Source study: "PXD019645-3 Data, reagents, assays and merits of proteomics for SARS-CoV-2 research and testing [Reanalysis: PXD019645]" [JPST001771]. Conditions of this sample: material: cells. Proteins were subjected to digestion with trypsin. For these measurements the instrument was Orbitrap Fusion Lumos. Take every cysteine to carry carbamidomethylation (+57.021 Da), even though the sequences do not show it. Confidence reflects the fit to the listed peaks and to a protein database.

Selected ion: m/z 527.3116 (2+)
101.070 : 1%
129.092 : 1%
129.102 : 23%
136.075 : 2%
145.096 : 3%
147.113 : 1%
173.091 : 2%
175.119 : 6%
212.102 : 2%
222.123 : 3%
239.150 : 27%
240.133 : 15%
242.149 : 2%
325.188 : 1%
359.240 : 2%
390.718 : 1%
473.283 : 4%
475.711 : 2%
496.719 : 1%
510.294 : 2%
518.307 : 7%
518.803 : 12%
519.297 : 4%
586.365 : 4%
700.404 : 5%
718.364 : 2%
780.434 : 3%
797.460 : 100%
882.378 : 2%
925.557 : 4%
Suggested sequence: QKPNLNAIR (prob. 0.99)
Molecular formula: C45H80N16O13; Mass error: -0.4 ppm; Cleavages seen: 7 of 8; Measured neutral mass: 1052.609 Da; Order not shown by the fragments: A7-I8
Ions assigned:
175.119 → y1
359.240 → y3
473.283 → y4
586.365 → y5
700.404 → y6
797.460 → y7
925.557 → y8
780.434 → y7-NH3
390.718 → y7-NH3^2+
239.150 → b2-H2O
240.133 → b2-NH3
101.070 → a1
518.307 → parent-H2O^2+
518.803 → parent-NH3^2+
212.102 → internal PN
325.188 → internal PNL